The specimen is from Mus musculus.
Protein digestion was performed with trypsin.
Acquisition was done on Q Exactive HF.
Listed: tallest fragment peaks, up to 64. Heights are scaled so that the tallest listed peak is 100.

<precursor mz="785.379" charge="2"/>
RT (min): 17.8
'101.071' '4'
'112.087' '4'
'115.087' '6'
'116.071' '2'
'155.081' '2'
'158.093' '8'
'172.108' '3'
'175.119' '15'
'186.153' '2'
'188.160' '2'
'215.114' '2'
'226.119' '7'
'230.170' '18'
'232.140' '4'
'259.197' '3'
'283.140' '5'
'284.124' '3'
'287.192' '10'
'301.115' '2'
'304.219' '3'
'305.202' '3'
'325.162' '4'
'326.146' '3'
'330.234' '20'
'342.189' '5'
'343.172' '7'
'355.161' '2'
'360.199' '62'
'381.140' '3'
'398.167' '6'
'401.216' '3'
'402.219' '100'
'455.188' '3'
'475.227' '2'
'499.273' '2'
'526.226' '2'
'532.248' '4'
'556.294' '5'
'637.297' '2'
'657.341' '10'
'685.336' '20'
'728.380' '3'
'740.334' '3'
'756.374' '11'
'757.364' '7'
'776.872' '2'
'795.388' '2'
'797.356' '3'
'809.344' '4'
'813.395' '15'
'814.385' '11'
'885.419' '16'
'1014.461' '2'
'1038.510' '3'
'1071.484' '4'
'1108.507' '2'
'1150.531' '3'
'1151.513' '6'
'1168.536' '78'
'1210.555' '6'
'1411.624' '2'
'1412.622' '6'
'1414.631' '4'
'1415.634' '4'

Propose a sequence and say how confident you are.
(tmt)-GDPGEAGPQGDQGR, 0.99

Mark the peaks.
{"b2": 402.219, "y12": 1168.536, "y3": 360.199, "b5": 685.336, "cleaved tag": 230.170, "y9": 885.419, "b7": 813.395, "y1": 175.119, "y8": 814.385, "b6": 756.374, "b1": 287.192, "a5": 657.341, "y1-NH3": 158.093, "y7": 757.364, "y3-NH3": 343.172, "internal-PQ": 226.119, "b11": 1210.555, "internal-PQGD": 398.167, "y12-NH3": 1151.513, "b4": 556.294, "y3-H2O": 342.189, "internal-GPQ": 283.140, "y2": 232.140, "y5": 532.248, "imm. R-NH3": 112.087, "imm. Q": 101.071, "y11": 1071.484, "a6": 728.380, "a1": 259.197, "y12-H2O": 1150.531, "internal-PGE": 284.124, "b9": 1038.510, "y8-NH3": 797.356, "y7-NH3": 740.334, "internal-PG": 155.081, "y4": 475.227, "y2-NH3": 215.114, "y10": 1014.461, "internal-PQGDQ": 526.226, "internal-QGD": 301.115, "b3": 499.273, "internal-PGEA": 355.161, "b7-H2O": 795.388, "precursor-NH3^2": 776.872}